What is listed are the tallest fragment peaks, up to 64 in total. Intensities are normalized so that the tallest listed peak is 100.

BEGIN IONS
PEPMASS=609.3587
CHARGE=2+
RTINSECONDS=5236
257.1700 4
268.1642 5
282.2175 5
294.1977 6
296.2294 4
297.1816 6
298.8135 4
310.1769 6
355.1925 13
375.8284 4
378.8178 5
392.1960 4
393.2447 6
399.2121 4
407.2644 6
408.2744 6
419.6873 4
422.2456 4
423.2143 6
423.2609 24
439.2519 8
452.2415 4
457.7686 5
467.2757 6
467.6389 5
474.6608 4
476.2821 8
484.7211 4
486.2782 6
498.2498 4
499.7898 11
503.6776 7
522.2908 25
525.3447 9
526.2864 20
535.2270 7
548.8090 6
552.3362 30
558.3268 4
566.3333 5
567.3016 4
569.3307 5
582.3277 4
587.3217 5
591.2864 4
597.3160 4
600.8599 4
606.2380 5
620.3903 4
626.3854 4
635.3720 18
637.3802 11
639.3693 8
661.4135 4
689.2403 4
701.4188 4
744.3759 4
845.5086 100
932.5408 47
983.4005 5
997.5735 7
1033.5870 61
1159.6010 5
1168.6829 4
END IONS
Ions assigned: 407.2644: y3, 522.2908: y4, 635.3720: y5, 845.5086: y7, 423.2609: y7^2, 932.5408: y8, 1033.5870: y9, 457.7686: y8-H2O^2, 268.1642: b3-H2O, 355.1925: b4-H2O, 439.2519: internal PLID, 552.3362: internal PLIDL
Possible peptides:
1. ALTSPLIDLFK (0.99)
Mods: none; Elemental formula: C58H96N12O16; Theoretical neutral mass: 1216.7067 Da; Backbone bonds with an ion: 6 of 10; Protein: BAR/IMD domain-containing adapter protein 2-like 1 (BAIAP2L1, F1MXR0); Protein positions: 292-302; Organism: Bos taurus; Precursor neutral mass: 1216.703 Da

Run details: organism=Bos taurus. Sample conditions: strain: Holstein (donor dams); material: pooled embryos; setting: developed in vivo; time: blastocyst. The proteins had been digested by trypsin. Data acquired on timsTOF Pro.